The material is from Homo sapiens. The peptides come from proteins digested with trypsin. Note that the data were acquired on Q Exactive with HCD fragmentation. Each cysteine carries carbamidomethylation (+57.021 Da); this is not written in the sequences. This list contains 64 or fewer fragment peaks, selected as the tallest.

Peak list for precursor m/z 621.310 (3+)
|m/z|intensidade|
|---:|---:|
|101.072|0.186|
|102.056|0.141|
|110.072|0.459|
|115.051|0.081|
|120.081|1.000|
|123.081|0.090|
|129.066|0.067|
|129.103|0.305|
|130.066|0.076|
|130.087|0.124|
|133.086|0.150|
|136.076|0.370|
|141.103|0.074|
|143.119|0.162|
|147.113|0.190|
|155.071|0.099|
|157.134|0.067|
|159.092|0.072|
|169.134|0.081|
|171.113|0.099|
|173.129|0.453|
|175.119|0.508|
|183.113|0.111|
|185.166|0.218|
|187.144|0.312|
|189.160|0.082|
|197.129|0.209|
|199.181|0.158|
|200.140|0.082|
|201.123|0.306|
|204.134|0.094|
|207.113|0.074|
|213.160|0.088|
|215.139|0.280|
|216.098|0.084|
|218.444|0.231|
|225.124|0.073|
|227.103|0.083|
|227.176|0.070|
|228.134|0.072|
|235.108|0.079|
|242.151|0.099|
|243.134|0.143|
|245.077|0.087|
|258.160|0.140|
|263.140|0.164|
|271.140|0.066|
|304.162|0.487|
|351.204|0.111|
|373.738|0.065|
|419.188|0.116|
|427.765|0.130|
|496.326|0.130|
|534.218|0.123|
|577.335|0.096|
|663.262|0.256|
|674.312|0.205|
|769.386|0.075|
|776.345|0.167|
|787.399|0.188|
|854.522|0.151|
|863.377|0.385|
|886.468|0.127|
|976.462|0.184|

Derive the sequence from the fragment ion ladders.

Precursor (3+) at m/z 621.310: neutral mass 1860.908 Da.

y ions, from the C-terminus, starting at water plus a proton (19.018):
y1 175.119: +156.101 = R
y2 304.162: +129.043 = E
y3 419.188: +115.026 = D
y4 534.218: +115.030 = D
y5 663.262: +129.044 = E
y6 776.345: +113.083 = L/I
y7 863.377: +87.032 = S
y8 976.462: +113.085 = L/I
Delta (MH+ - last y): 885.45 = an unassigned stretch

From a start of one proton (1.007), the b ions read from the N-terminal end:
b 674.312: +673.305 = an unassigned stretch
b 787.399: +113.087 = L/I
b 886.468: +99.069 = V

Reading, N- to C-terminus: [gap 673.305]LVLSLEDDER (unresolved stretches are given as masses). Leu and Ile weigh the same, so both are written L.

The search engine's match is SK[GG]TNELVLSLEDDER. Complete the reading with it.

SK[GG]TNE weighs 673.303, for the gap of 673.305.
Peptide mass: 1860.906 Da (calculated).

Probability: 99%
Assigned peaks: 102.06 -> E immonium; 175.12 -> y1; 207.11 -> b3-H2O(2+); 304.16 -> y2; 419.19 -> y3; 534.22 -> y4; 663.26 -> y5; 674.31 -> b5; 769.39 -> b6-H2O; 776.35 -> y6; 787.40 -> b6; 863.38 -> y7; 886.47 -> b7; 976.46 -> y8